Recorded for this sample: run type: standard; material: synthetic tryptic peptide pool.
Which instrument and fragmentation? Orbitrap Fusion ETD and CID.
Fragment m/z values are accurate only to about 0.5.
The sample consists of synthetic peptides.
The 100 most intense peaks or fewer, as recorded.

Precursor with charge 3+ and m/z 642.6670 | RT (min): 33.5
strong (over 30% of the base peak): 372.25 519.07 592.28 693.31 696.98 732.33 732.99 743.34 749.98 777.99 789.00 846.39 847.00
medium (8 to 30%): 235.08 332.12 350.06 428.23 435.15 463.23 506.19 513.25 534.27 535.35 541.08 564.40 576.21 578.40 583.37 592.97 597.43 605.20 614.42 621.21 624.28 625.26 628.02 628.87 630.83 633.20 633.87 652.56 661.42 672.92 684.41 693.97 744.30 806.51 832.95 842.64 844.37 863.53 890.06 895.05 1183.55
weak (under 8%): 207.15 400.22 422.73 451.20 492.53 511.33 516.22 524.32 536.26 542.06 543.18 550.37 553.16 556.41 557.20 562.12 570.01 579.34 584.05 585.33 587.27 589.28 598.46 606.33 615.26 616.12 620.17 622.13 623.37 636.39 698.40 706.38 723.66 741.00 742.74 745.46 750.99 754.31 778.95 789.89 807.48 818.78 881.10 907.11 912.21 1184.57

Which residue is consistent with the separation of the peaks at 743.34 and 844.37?
The interval measures 101.03 and matches threonine (T), residue mass 101.05.

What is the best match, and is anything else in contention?
FSDLAAQLHVTPGSAQQR, 99%

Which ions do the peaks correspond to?
y5 589.28
y7 743.34
y7++ 372.25
y8 844.37
y10++ 541.08
y11++ 597.43
y12++ 661.42
y13++ 696.98
y14++ 732.33
y15++ 789.00
y17++ 890.06
b2 235.08
b3 350.06
b4 463.23
b5 534.27
b6 605.20
b11 1183.55
b11++ 592.28
b3-H2O 332.12
b5-H2O 516.22
b6-H2O 587.27
b11-H2O++ 583.37
a2 207.15
a5 506.19
b8 or y16++ 846.39
b5 isotope 535.35
b6 isotope 606.33
y7 isotope 744.30
b11 isotope 1184.57